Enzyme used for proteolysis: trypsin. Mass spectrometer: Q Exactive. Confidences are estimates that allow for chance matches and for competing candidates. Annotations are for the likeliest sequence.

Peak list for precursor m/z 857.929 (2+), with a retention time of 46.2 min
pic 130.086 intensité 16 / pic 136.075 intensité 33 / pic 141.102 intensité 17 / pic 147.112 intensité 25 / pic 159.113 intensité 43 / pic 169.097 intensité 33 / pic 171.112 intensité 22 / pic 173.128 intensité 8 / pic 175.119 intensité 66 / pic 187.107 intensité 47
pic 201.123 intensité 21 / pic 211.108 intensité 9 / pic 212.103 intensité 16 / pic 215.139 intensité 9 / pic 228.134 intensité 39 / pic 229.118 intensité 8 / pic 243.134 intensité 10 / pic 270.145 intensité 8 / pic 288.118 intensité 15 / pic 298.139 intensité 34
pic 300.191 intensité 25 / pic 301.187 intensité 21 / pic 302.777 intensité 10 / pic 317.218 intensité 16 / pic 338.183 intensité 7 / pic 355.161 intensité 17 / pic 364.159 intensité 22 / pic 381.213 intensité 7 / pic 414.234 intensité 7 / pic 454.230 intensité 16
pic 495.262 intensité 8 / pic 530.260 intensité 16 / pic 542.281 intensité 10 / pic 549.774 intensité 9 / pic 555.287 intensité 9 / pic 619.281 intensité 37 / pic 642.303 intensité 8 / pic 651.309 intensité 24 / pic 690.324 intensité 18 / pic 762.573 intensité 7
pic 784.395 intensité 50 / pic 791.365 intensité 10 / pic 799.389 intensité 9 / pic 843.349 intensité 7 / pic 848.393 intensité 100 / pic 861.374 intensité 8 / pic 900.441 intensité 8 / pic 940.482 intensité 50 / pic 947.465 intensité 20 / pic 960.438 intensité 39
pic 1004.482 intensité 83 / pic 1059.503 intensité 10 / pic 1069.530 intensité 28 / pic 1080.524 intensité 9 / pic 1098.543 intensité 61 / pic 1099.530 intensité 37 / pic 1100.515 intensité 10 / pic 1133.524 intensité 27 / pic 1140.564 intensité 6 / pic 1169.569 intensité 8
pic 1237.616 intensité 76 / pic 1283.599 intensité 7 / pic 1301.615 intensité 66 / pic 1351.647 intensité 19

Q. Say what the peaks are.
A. y1 +R 175.12, y5 619.28, y6 +A 690.32, y7 +T 791.37, y8 +G 848.39, y9 +V 947.47, y10 +G 1004.48, y11 +E 1133.52, y13 +PA 1301.62, y13²⁺ 651.31, b2 +SV 187.11, b3 +I 300.19, b4 +N 414.23, y13-H2O 1283.60, y13-H2O²⁺ 642.30, b2-H2O 169.10, a2 159.11, NP internal 212.10, IN internal 228.13, TAP internal 270.15, PAE internal 298.14, PAEG internal 355.16, PAEGV internal 454.23

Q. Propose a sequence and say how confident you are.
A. SVINPAEGVGTAPMTDR
Confidence: very strong, 99%

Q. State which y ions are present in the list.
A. y1, y5, y6, y7, y8, y9, y10, y11 and y13.